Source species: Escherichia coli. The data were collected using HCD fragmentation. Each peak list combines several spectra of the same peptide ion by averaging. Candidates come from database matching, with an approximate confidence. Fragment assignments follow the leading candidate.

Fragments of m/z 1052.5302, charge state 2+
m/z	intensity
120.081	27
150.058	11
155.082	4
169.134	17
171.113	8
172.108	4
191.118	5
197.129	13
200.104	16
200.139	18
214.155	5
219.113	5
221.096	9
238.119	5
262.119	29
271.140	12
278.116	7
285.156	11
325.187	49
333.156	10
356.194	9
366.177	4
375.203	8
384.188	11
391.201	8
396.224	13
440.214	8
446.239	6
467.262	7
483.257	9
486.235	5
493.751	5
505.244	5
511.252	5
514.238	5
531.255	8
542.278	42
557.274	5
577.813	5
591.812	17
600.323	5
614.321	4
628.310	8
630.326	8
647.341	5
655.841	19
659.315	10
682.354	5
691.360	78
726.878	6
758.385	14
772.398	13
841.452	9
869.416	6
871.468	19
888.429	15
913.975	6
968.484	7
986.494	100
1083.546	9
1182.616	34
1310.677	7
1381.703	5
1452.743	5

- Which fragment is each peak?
  - y1+, 150.058
- y2+, 221.096
- y3+, 278.116
- y4+, 391.201
- y5+, 505.244
- b2+, 197.129
- b5+, 483.257
- b6+, 630.326
- b7+, 758.385
- b8+, 871.468
- b9+, 986.494
- b10+, 1083.546
- b11+, 1182.616
- b12+, 1310.677
- b13+, 1381.703
- b14+, 1452.743
- b9-H2O+, 968.484
- a2+, 169.134
- int(QAA), 271.140
- int(NIG), 285.156
- int(PVQ), 325.187
- int(AFN), 333.156
- int(NIGA), 356.194
- int(FNI), 375.203
- int(PGTQ), 384.188
- int(PVQA), 396.224
- int(DPVQ), 440.214
- int(AFNI), 446.239
- int(PVQAA), 467.262
- int(PGTQF), 531.255
- int(PVQAAF), 614.321
- int(PGTQFQ), 659.315
- imm(F), 120.081

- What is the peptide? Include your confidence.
  VPGTQFQLDPVQAAFNIGAM (prob. 95%)

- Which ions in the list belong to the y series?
  y1, y2, y3, y4 and y5.

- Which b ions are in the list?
  b2, b5, b6, b7, b8, b9, b10, b11, b12, b13 and b14.